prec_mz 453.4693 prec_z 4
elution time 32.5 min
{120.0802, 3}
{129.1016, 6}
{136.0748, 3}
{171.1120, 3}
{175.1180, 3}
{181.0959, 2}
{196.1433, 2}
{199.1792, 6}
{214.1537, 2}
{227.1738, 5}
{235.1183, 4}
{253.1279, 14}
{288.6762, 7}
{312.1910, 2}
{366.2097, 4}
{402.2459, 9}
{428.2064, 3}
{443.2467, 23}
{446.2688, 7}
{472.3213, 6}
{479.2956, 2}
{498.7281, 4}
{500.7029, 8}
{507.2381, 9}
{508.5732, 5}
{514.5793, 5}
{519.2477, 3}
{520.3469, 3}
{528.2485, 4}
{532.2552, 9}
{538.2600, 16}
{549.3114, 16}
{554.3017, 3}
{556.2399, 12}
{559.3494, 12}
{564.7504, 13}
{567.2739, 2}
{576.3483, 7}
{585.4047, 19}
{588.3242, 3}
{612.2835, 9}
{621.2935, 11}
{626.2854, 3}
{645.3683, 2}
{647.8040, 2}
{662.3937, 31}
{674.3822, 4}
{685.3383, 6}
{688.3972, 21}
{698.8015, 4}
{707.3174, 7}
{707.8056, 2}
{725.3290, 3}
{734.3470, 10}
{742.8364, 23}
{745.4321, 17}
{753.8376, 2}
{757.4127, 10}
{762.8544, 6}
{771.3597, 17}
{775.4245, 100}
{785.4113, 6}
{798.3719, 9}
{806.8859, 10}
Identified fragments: none made
Peptide: not identified
Observed mass: 1809.848 Da

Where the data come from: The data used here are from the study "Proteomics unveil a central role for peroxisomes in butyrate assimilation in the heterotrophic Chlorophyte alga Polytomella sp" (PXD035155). Sample species: Polytomella sp. SAG 198.80. Sample details: strain: SAG 198.80; material: cells; medium: HAP medium with acetate (1 gC/L); time: exponential growth phase. Protein cleavage by trypsin. Instrument for these spectra: Q Exactive HF.